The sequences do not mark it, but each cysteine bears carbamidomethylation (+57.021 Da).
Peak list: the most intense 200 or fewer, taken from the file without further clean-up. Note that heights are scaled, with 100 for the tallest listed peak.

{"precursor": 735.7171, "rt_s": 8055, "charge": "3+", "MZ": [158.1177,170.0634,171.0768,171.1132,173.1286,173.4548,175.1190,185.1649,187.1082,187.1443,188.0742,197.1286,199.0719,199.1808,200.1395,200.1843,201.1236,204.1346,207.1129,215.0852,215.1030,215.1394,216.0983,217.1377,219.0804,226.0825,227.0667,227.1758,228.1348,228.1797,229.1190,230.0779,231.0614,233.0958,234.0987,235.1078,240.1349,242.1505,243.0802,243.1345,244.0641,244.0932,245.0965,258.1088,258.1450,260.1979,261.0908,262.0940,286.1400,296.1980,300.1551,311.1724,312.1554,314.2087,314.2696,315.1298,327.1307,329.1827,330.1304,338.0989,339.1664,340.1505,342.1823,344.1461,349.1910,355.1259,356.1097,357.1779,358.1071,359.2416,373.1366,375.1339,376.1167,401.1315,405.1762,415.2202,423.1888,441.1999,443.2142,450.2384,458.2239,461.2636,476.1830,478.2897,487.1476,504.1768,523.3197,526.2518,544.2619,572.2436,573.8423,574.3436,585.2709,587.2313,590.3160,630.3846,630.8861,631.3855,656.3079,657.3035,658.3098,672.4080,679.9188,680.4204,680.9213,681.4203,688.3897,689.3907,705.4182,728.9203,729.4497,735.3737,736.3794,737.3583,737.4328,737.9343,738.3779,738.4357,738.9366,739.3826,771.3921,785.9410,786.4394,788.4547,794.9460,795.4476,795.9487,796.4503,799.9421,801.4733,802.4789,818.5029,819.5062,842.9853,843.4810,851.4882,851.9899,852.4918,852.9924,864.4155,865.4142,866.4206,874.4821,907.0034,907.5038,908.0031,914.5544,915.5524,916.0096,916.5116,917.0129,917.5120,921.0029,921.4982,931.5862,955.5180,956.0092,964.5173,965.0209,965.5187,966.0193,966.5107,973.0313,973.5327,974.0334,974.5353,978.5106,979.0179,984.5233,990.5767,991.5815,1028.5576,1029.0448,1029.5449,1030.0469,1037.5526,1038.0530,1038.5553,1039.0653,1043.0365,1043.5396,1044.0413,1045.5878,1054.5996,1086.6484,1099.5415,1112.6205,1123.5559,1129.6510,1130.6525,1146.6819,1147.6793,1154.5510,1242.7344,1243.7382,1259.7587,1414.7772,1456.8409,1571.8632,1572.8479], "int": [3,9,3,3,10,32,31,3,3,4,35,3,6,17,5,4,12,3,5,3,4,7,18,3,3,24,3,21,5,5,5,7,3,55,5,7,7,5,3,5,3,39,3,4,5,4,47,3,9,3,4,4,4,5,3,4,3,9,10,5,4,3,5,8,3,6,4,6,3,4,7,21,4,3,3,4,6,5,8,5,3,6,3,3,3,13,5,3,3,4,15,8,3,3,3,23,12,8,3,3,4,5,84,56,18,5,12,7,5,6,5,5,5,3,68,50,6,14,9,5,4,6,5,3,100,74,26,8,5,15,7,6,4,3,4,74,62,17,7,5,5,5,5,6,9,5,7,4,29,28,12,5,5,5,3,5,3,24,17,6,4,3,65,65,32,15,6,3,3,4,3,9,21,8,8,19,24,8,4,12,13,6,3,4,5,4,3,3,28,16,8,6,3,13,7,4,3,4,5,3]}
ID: MENEIDDVITNIINIFRR
Assignment confidence: 99%
Mods: none | Theoretical neutral mass: 2204.1260 Da | Mass error: +1.6 ppm | Matched intensity: 79% | Bonds covered: 15 of 17 | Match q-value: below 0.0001 | Protein: Transporter, MotA/TolQ/ExbB proton channel family protein (HMPREF0397_0654, D5RBR9) | Protein positions: 185-202 | Organism: Fusobacterium nucleatum
Labelled peaks: 175.1190 y1, 478.2897 y3, 705.4182 y5, 818.5029 y6, 931.5862 y7, 523.3197 y8²⁺, 1146.6819 y9, 573.8423 y9²⁺, 1259.7587 y10, 630.3846 y10²⁺, 679.9188 y11²⁺, 737.4328 y12²⁺, 794.9460 y13²⁺, 851.4882 y14²⁺, 916.0096 y15²⁺, 973.0313 y16²⁺, 1037.5526 y17²⁺, 261.0908 b2, 375.1339 b3, 504.1768 b4, 461.2636 y3-NH3, 688.3897 y5-NH3, 801.4733 y6-NH3, 914.5544 y7-NH3, 1129.6510 y9-NH3, 1242.7344 y10-NH3, 1456.8409 y12-NH3, 728.9203 y12-NH3²⁺, 1571.8632 y13-NH3, 785.9410 y13-H2O²⁺, 907.0034 y15-H2O²⁺, 907.5038 y15-NH3²⁺, 964.5173 y16-NH3²⁺, 1029.0448 y17-NH3²⁺, 243.0802 b2-H2O, 358.1071 b3-NH3, 487.1476 b4-NH3, 233.0958 a2, 476.1830 a4, 187.1082 internal-DV-CO, 187.1443 internal-IT-CO, 197.1286 internal-IT-H2O, 199.1808 internal-II-CO, 200.1395 internal-NI-CO, 201.1236 internal-ID-CO, 215.1030 internal-DV, 215.1394 internal-IT, 216.0983 internal-TN, 226.0825 internal-EN-H2O, 227.1758 internal-II, 228.1348 internal-NI, 229.1190 internal-ID, 231.0614 internal-DD, 243.1345 internal-EI, 244.0932 internal-EN, 296.1980 internal-VIT-H2O, 311.1724 internal-ITN-H2O, 314.2087 internal-VIT, 329.1827 internal-ITN, 330.1304 internal-DDV, 339.1664 internal-NEI-H2O, 344.1461 internal-IDD, 355.1259 internal-ENE-H2O, 357.1779 internal-NEI, 373.1366 internal-ENE, 443.2142 internal-IDDV, 200.1843 internal-II-CO 13C, 228.1797 internal-II 13C, 234.0987 a2 13C, 245.0965 internal-EN 13C, 262.0940 b2 13C, 574.3436 y9²⁺ 13C, 630.8861 y10²⁺ 13C, 631.3855 y10²⁺ 13C2, 680.4204 y11²⁺ 13C, 680.9213 y11²⁺ 13C2, 681.4203 y11²⁺ 13C3, 689.3907 y5-NH3 13C, 737.9343 y12²⁺ 13C, 738.4357 y12²⁺ 13C2, 738.9366 y12²⁺ 13C3, 786.4394 y13-H2O²⁺ 13C, 795.4476 y13²⁺ 13C, 795.9487 y13²⁺ 13C2, 796.4503 y13²⁺ 13C3, 802.4789 y6-NH3 13C, 819.5062 y6 13C, 851.9899 y14²⁺ 13C, 852.4918 y14²⁺ 13C2, 852.9924 y14²⁺ 13C3, 908.0031 y15-NH3²⁺ 13C, 915.5524 y7-NH3 13C, 916.5116 y15²⁺ 13C, 917.0129 y15²⁺ 13C2, 917.5120 y15²⁺ 13C3, 965.0209 y16-NH3²⁺ 13C, 965.5187 y16-NH3²⁺ 13C2, 966.0193 y16-NH3²⁺ 13C3, 973.5327 y16²⁺ 13C, 974.0334 y16²⁺ 13C2, 974.5353 y16²⁺ 13C3, 1029.5449 y17-NH3²⁺ 13C, 1030.0469 y17-NH3²⁺ 13C2, 1038.0530 y17²⁺ 13C, 1038.5553 y17²⁺ 13C2, 1039.0653 y17²⁺ 13C3, 1130.6525 y9-NH3 13C, 1147.6793 y9 13C, 1243.7382 y10-NH3 13C

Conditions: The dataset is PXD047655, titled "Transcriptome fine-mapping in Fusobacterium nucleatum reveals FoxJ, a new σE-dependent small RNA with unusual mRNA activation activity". The sample was prepared from Fusobacterium nucleatum subsp. nucleatum ATCC 23726. Recorded for this sample: strain: ATCC 23726; material: cells; genome: NZ_CP028109.1. Cleavage enzyme: trypsin. Spectra were recorded on Orbitrap Fusion using HCD fragmentation.